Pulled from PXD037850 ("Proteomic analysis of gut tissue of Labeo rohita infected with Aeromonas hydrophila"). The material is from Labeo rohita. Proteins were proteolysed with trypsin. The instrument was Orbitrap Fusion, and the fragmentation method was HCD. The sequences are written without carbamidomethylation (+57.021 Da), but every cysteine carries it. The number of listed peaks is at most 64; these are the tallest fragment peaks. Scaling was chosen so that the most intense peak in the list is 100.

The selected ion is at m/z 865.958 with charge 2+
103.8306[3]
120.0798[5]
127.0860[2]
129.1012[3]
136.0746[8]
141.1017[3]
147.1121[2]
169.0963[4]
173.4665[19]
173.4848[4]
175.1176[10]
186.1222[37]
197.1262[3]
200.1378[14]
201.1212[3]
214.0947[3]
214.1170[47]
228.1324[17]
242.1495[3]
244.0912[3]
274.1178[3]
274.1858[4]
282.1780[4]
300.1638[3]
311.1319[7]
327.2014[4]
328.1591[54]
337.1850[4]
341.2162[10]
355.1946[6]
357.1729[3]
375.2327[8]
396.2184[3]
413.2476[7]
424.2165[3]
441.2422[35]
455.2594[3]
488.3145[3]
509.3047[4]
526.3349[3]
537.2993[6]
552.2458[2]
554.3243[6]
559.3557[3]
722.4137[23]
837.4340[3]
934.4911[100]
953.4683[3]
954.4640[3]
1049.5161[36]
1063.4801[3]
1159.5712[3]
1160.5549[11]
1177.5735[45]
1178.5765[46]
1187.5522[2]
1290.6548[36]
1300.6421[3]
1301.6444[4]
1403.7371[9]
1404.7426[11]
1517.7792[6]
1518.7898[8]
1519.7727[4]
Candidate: NVNLLQDPDYALTVR
Match confidence: 0.99
Mods: none
Backbone bonds with an ion: 13 of 14
Species: Labeo rohita
Neutral mass: 1729.901 Da
Annotated peaks:
136.07  immonium Y
175.12  y(1)
186.12  a(2)
200.14  NL-28 internal
201.12  TV internal
214.12  b(2)
228.13  NL internal
242.15  LQ internal
244.09  QD internal
274.19  y(2)
300.16  a(3)
311.13  b(3)-17
327.20  VNL internal
328.16  b(3)
341.22  NLL internal
357.17  LQD internal
375.23  y(3)
413.25  a(4)
424.22  b(4)-17
441.24  b(4)
488.31  y(4)
537.30  b(5)-17
554.32  b(5)
559.36  y(5)
722.41  y(6)
837.43  y(7)
934.49  y(8)
1049.52  y(9)
1159.57  y(10)-18
1160.55  y(10)-17
1177.57  y(10)
1178.58  y(10)+i
1290.65  y(11)
1403.74  y(12)
1404.74  y(12)+i
1517.78  y(13)
1518.79  y(13)+i